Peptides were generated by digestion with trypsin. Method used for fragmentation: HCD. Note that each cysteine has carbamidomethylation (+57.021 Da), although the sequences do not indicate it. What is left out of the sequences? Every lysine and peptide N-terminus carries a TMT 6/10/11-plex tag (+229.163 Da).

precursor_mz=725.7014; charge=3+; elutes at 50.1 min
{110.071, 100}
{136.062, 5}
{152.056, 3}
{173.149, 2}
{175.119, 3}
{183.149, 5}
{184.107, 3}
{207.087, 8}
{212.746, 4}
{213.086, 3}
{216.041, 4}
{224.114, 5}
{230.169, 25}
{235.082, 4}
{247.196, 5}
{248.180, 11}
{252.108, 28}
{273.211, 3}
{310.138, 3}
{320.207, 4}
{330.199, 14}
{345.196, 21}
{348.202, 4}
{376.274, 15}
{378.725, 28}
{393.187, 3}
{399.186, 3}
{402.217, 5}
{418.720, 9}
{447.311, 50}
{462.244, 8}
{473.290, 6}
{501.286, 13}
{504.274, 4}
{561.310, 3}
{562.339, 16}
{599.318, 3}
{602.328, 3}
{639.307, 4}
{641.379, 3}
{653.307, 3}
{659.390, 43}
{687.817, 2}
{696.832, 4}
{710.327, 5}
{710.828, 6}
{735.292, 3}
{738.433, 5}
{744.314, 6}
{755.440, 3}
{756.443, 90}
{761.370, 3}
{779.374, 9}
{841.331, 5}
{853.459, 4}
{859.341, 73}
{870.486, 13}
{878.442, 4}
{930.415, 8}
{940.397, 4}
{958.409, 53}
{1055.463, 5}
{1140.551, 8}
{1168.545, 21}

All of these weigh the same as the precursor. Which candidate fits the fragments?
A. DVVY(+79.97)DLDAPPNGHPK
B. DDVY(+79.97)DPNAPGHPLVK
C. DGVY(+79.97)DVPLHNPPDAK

DGVY(+79.97)DVPLHNPPDAK (C).

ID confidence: secure
Annotated peaks: 110.071 is immonium H, 756.443 is y(5), 859.341 is b(5), 958.409 is b(6), 447.311 is y(2), 659.390 is y(4), 252.108 is internal-HN, 378.725 is y(5)(2+), 230.169 is intact tag, 1168.545 is b(8), 345.196 is b(1), 562.339 is y(3), 376.274 is y(1), 330.199 is y(4)(2+), 870.486 is y(6), 501.286 is b(3), 1140.551 is a(8), 462.244 is internal-PLHN, 930.415 is a(6), 710.828 is b(10)(2+) iso1, 744.314 is b(4), 473.290 is a(3), 402.217 is b(2), 710.327 is b(10)(2+), 1055.463 is b(7), 841.331 is b(5)-18, 738.433 is y(5)-18, 224.114 is internal-HN-28, 348.202 is internal-PLH, 940.397 is b(6)-18, 878.442 is y(13)-18(2+), 504.274 is y(7)(2+), 216.041 is immonium Y(ph), 853.459 is y(6)-17, 310.138 is internal-PPD, 653.307 is b(9)(2+), 213.086 is internal-PD, 641.379 is y(4)-18